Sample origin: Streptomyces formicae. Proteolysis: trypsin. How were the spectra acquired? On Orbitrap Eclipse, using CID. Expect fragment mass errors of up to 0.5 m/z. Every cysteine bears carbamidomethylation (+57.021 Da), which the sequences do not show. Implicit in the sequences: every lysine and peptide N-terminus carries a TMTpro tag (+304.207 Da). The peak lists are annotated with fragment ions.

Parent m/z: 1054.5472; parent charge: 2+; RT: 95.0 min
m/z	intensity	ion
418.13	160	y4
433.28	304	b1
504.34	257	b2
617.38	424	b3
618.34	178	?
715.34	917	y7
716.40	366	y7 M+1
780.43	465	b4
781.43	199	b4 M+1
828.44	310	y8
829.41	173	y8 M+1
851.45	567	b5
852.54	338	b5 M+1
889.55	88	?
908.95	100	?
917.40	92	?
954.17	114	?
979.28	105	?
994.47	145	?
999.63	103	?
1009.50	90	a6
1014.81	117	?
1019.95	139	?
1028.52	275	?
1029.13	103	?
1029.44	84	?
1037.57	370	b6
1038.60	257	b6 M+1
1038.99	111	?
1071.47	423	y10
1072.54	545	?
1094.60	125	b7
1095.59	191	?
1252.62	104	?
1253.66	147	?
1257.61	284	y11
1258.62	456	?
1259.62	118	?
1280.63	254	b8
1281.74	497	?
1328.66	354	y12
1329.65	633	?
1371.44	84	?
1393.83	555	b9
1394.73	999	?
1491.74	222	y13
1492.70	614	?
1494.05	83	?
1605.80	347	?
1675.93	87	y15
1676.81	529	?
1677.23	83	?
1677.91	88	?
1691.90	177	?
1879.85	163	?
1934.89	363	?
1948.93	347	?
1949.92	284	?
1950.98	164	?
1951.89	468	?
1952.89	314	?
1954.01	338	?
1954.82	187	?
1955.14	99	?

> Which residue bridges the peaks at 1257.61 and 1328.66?
The residue mass of alanine (A) is 71.04, which matches the gap of 71.05.

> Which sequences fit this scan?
{"QALYAWGWLPAEGADR": "almost certain"}

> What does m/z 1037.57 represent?
m/z 1037.57 is b6: the first 6 residues (QALYAW), charge 1+.

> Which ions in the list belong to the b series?
b1, b2, b3, b4, b5, b6, b7, b8 and b9.